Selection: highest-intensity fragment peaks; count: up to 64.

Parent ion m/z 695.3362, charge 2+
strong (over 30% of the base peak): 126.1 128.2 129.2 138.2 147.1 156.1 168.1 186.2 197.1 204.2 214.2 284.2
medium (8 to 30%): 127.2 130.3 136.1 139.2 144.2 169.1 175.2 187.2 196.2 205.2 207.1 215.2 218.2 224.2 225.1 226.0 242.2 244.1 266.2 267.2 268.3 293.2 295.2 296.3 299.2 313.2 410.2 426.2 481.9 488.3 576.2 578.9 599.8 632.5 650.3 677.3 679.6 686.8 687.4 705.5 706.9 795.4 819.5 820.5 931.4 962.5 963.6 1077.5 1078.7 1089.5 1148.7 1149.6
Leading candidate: QLADKEEYEHK (0.99)
Calculated mass: 1388.6572 Da
Error: +0.5 ppm
Backbone bonds with an ion: 7 of 10
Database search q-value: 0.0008
Source protein: Heat shock 70 kDa protein cognate 4 (Hsc70-4, A0A7M6UCT9)
Residues: 585-595
Protein's organism: Apis mellifera
Specificity: one end was not made by the enzyme
Fragment ions: 129.2 [y1-H2O] | 136.1 [immonium Y] | 147.1 [y1] | 214.2 [a2] | 224.2 [b2-H2O] | 242.2 [b2] | 266.2 [y2-H2O] | 267.2 [y2-NH3] | 284.2 [y2] | 295.2 [b3-H2O] | 313.2 [b3] | 410.2 [b4-H2O] | 481.9 [y7++] | 576.2 [y4] | 705.5 [y5] | 962.5 [y7] | 1077.5 [y8] | 1089.5 [b9-NH3] | 1148.7 [y9]

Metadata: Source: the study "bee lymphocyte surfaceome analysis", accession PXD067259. Derived from Apis mellifera. Digestion was done with trypsin. Tandem mass spectra were obtained on Orbitrap Exploris 240 by means of HCD fragmentation. Expect fragment mass errors of up to 0.5 m/z.